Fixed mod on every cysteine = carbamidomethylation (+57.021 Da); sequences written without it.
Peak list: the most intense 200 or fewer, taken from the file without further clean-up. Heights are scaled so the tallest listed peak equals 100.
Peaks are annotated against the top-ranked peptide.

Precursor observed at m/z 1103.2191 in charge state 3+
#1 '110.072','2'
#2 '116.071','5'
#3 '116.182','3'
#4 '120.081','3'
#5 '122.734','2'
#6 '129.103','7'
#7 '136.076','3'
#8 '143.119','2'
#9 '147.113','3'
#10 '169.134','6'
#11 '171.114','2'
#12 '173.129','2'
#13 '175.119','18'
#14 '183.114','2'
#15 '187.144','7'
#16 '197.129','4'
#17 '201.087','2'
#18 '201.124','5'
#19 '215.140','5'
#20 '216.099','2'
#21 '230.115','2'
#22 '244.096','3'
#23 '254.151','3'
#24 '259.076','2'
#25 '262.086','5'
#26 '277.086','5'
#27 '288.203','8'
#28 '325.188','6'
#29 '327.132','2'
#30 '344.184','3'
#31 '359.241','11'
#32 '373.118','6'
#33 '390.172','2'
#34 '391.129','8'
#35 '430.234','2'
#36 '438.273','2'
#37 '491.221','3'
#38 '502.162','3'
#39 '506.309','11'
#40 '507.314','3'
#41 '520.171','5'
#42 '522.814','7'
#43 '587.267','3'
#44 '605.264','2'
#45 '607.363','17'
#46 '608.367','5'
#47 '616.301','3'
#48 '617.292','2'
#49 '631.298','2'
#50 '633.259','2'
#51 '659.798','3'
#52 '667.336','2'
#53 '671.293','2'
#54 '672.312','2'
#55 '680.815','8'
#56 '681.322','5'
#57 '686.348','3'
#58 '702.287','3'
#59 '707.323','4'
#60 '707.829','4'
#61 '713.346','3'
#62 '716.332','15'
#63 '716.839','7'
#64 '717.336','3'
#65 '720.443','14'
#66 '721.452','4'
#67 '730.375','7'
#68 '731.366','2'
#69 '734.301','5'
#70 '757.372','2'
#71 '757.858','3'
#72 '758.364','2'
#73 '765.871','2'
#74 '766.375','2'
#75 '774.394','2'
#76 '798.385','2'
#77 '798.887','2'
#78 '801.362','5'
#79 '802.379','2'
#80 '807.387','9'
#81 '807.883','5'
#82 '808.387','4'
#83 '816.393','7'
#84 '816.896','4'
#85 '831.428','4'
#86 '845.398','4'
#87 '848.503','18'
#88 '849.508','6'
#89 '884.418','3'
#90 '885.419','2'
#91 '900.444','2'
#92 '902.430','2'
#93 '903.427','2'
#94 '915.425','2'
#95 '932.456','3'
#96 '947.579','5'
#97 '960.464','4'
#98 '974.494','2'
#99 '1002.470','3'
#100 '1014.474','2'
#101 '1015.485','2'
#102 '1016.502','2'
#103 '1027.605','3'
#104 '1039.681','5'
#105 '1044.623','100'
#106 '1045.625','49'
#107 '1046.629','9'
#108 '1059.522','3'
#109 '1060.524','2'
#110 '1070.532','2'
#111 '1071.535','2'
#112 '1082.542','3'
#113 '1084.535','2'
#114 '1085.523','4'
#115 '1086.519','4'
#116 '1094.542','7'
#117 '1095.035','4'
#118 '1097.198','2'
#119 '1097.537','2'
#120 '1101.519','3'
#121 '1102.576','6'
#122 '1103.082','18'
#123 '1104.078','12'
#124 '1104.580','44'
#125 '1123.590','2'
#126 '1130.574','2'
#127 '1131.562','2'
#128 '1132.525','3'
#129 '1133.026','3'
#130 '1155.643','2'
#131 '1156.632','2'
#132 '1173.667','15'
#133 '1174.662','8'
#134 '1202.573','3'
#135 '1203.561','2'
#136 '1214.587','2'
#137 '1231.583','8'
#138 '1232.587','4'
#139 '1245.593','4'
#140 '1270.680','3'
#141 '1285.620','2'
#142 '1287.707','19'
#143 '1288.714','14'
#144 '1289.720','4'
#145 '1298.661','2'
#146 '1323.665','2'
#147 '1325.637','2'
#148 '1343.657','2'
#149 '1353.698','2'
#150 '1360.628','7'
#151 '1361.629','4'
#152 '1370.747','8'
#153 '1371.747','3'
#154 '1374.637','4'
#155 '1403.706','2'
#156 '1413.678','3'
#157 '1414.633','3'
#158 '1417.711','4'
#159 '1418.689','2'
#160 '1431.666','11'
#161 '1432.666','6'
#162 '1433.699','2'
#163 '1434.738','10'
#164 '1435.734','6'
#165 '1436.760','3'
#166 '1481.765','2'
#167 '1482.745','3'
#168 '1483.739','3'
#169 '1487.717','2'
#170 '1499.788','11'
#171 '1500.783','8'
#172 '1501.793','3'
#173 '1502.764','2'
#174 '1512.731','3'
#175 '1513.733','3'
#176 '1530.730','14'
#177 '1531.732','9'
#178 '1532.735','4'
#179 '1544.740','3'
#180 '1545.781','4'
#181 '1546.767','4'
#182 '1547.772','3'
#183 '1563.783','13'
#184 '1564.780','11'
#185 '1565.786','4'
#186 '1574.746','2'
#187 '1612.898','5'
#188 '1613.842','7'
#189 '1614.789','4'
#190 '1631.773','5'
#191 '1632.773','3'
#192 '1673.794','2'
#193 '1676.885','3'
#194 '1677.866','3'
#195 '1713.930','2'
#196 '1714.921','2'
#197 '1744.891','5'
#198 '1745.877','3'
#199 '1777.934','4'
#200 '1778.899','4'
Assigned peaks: 1044.623 (y9) | 1045.625 (y9 isotope) | 1287.707 (y11) | 848.503 (y7) | 175.119 (y1) | 607.363 (y5) | 716.332 (b13 2+) | 1173.667 (y10) | 720.443 (y6) | 1288.714 (y11 isotope) | 1530.730 (b14) | 1563.783 (y13) | 359.241 (y3) | 1499.788 (y13-CH4SO) | 506.309 (y4) | 1564.780 (y13 isotope) | 1431.666 (b13) | 1434.738 (y12) | 1531.732 (b14 isotope) | 807.387 (b15-H2O 2+) | 1046.629 (y9 2nd isotope) | 1174.662 (y10 isotope) | 1500.783 (y13-CH4SO isotope) | 288.203 (y2) | 1231.583 (b11) | 1370.747 (y12-CH4SO) | 391.129 (int EM(ox)N) | 680.815 (b12 2+) | 187.144 (int TI-CO) | 716.839 (b13 2+ isotope) | 1360.628 (b12) | 816.393 (b15 2+) | 730.375 (b7) | 1094.542 (y19-H2O 2+) | 522.814 (y9 2+) | 849.508 (y7 isotope) | 373.118 (int EM(ox)N-H2O) | 1435.734 (y12 isotope) | 1432.666 (b13 isotope) | 325.188 (int PVQ) | 169.134 (int PV-CO) | 807.883 (b15-H2O 2+ isotope) | 520.171 (int EM(ox)NE) | 681.322 (b12 2+ isotope) | 215.140 (int TI) | 262.086 (int M(ox)N) | 1631.773 (b15) | 608.367 (y5 isotope) | 201.124 (b2) | 947.579 (y8) | 277.086 (int EM(ox)) | 1545.781 (y13-H2O) | 707.829 (b13-NH3 2+) | 1085.523 (b10-NH3) | 1361.629 (b12 isotope) | 1086.519 (b10-NH3 isotope) | 707.323 (b13-H2O 2+) | 1232.587 (b11 isotope) | 1289.720 (y11 2nd isotope) | 721.452 (y6 isotope) | 1777.934 (y15) | 816.896 (b15 2+ isotope) | 197.129 (int PV) | 1532.735 (b14 2nd isotope) | 808.387 (b15-H2O 2+ 2nd isotope) | 1565.786 (y13 2nd isotope) | 845.398 (b8) | 1095.035 (y19-H2O 2+ isotope) | 1417.711 (y12-NH3) | 1371.747 (y12-CH4SO isotope) | 1270.680 (y11-NH3) | 717.336 (b13 2+ 2nd isotope) | 713.346 (b7-NH3) | 1501.793 (y13-CH4SO 2nd isotope) | 1027.605 (y9-NH3) | 1632.773 (b15 isotope) | 120.081 (F immonium) | 1414.633 (b13-NH3) | 616.301 (b11 2+) | 1676.885 (y14) | 491.221 (int TIEM(ox)) | 1133.026 (b20 2+ isotope) | 1512.731 (b14-H2O) | 1513.733 (b14-H2O isotope) | 1002.470 (b18-NH3 2+) | 507.314 (y4 isotope) | 1132.525 (b20 2+) | 344.184 (int TIE) | 173.129 (a2) | 1155.643 (y10-H2O) | 1084.535 (b10-H2O) | 216.099 (int SQ) | 438.273 (int PVQL) | 1156.632 (y10-NH3) | 765.871 (b14 2+) | 201.087 (int EA) | 259.076 (int EM(ox)-H2O) | 672.312 (b12-NH3 2+) | 430.234 (b4) | 631.298 (b6) | 1285.620 (b23-H2O 2+) | 143.119 (int AV-CO) | 183.114 (b2-H2O) | 766.375 (b14 2+ isotope) | 230.115 (int QT) | 1714.921 (y15-CH4SO isotope) | 1713.930 (y15-CH4SO) | 171.114 (int AV) | 390.172 (int IEM(ox))
Likeliest peptide: LSQTSNVDKEEEAVTIEM(ox)NEPVQLTFALR (prob. 0.99)
Modifications: oxidation on M18
Calculated monoisotopic mass: 3306.6290 Da
Error: +2.0 ppm
Species: Homo sapiens
Order taken from the database: L1-S2, Q3-T4, S5-N6, K9-E11

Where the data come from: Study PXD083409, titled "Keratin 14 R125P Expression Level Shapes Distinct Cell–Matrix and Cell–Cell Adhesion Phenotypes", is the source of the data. The sample under study is from Homo sapiens. Sample details: material: integrin adhesion complexes from keratinocytes; time: 72 h culture; extract: DTBP-crosslinked integrin adhesion complex isolation, in-gel trypsin digestion. Protease for the digest: trypsin. The instrument was Q Exactive HF.